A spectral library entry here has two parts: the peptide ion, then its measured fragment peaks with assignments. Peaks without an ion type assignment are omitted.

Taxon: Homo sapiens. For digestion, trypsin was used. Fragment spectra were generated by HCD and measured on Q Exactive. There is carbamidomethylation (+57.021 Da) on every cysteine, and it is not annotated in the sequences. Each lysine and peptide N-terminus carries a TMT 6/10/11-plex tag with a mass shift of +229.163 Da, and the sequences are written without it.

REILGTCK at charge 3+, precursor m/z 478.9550
* 193.639 (14) b1^2
* 230.170 (100) whole tag
* 258.160 (35) b2^2
* 268.657 (10) y2^2
* 314.703 (11) b3^2
* 376.276 (94) y1
* 498.287 (52) b2-17
* 536.306 (50) y2
* 611.371 (39) b3-17
* 694.376 (37) y4
* 724.454 (14) b4-17
* 807.459 (10) y5
Assignment confidence: 99%

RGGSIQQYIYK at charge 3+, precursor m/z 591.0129
* 136.076 (34) imm(Y)
* 230.170 (53) whole tag
* 376.276 (49) y1
* 414.748 (37) b6^2
* 478.777 (54) b7^2
* 539.339 (100) y2
* 560.309 (15) b8^2
* 570.320 (18) b4-17
* 652.424 (35) y3
* 672.434 (16) a5
* 683.405 (12) b5-17
* 700.434 (11) b5
* 815.487 (18) y4
* 828.490 (18) b6
* 928.552 (11) a7
* 956.548 (11) b7
Assignment confidence: 99%

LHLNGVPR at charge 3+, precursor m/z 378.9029
* 158.092 (11) y1-17
* 172.072 (6) int. NG
* 175.119 (29) y1
* 230.170 (75) whole tag
* 240.660 (17) b2^2
* 255.145 (61) y2-17
* 271.140 (7) int. NGV
* 272.172 (27) y2
* 315.259 (40) a1
* 343.254 (100) b1
* 354.223 (3) b4^2
* 371.239 (3) y3
* 382.735 (9) b5^2
* 428.262 (39) y4
* 452.318 (25) a2
* 480.313 (82) b2
* 525.277 (22) y5-17
* 542.304 (52) y5
* 593.398 (2) b3
* 638.364 (3) y6-17
* 655.388 (8) y6
Assignment confidence: 99%

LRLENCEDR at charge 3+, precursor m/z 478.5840
* 158.092 (14) y1-17
* 175.119 (78) y1
* 230.170 (100) whole tag
* 250.181 (7) b2^2
* 290.146 (26) y2
* 315.260 (7) a1
* 343.254 (14) b1
* 428.266 (17) b5^2
* 482.328 (30) b2-17
* 572.803 (8) b7^2
* 579.221 (7) y4
* 595.414 (6) b3-17
* 693.260 (9) y5
* 724.453 (6) b4-17
Assignment confidence: 99%

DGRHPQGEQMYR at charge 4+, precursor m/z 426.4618
* 136.076 (39) imm(Y)
* 158.092 (32) y1-17
* 175.119 (91) y1
* 226.119 (18) int. PQ
* 230.170 (100) whole tag
* 279.663 (42) b3^2
* 321.156 (21) y2-17
* 338.182 (49) y2
* 339.680 (16) b4-17^2
* 345.197 (34) b1
* 348.193 (38) b4^2
* 460.748 (20) b6^2
* 469.224 (25) y3
* 489.258 (16) b7^2
* 553.780 (18) b8^2
* 558.320 (35) b3
* 580.255 (40) y4-17
* 597.282 (25) y4
Assignment confidence: 99%

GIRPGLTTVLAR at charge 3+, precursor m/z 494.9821
* 158.092 (27) y1-17
* 175.119 (100) y1
* 230.170 (62) whole tag
* 278.692 (19) b3^2
* 400.275 (23) b2
* 458.308 (23) y4
* 513.319 (65) b8^2
* 539.351 (54) b3-17
* 559.357 (32) y5
* 562.853 (51) b9^2
* 619.396 (29) b10^2
* 660.404 (51) y6
* 693.424 (59) b5-17
* 927.562 (61) y9
Assignment confidence: 99%